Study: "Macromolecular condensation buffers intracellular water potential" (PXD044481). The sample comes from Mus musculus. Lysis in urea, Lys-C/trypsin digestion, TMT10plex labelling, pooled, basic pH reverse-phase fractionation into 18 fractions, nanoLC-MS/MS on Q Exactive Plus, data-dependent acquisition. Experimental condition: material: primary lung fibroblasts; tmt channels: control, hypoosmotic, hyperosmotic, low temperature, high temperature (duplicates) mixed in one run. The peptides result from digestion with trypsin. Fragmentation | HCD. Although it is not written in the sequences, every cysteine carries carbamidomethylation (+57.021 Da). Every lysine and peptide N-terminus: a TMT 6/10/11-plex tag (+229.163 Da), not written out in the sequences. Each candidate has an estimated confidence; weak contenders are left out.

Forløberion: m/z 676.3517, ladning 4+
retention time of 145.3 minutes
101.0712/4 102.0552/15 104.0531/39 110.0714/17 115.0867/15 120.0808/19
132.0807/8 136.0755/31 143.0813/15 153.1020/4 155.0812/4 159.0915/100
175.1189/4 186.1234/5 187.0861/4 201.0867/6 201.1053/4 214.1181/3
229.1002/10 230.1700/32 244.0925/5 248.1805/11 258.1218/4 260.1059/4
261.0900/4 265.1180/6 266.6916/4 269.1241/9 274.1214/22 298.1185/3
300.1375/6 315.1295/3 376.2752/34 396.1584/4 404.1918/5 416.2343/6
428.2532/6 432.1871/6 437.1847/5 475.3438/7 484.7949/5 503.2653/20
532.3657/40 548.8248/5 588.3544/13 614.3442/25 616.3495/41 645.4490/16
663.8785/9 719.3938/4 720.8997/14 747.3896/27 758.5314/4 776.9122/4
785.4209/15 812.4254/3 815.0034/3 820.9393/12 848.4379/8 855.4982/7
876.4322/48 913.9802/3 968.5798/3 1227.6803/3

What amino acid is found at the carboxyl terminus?
It is lysine (K).

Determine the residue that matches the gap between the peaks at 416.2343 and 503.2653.
A gap of 87.0310 fits serine (S), residue mass 87.0320.

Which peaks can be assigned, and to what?
y1+ at 376.2752 | y2++ at 266.6916 | y5+ at 855.4982 | y5++ at 428.2532 | y6+ at 968.5798 | y6++ at 484.7949 | y7++ at 548.8248 | y8+ at 1227.6803 | y8++ at 614.3442 | y9++ at 663.8785 | y10++ at 720.8997 | y11++ at 785.4209 | y12++ at 820.9393 | y13++ at 913.9802 | b2+ at 416.2343 | b3+ at 503.2653 | b4+ at 616.3495 | b5+ at 747.3896 | b6+ at 876.4322 | y11-NH3++ at 776.9122 | y12-NH3++ at 812.4254 | a4+ at 588.3544 | a5+ at 719.3938 | a6+ at 848.4379 | internal-NV-CO at 186.1234 | internal-AE at 201.0867 | internal-NV at 214.1181 | internal-EN at 244.0925 | internal-WA at 258.1218 | internal-MQ at 260.1059 | internal-ME at 261.0900 | internal-AEN at 315.1295 | immonium Q at 101.0712 | immonium E at 102.0552 | immonium M at 104.0531 | immonium H at 110.0714 | immonium W at 159.0915 | intact tag at 230.1700

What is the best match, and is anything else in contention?
GESLMEWAENVMQIHADRK
Estimated probability: 99%
Alternatives: none close

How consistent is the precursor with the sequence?
Calculation gives m/z 676.3503, hence an error of +2.0 ppm.

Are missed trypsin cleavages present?
No cut occurred after R18, so the count is 1.

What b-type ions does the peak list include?
b2, b3, b4, b5 and b6.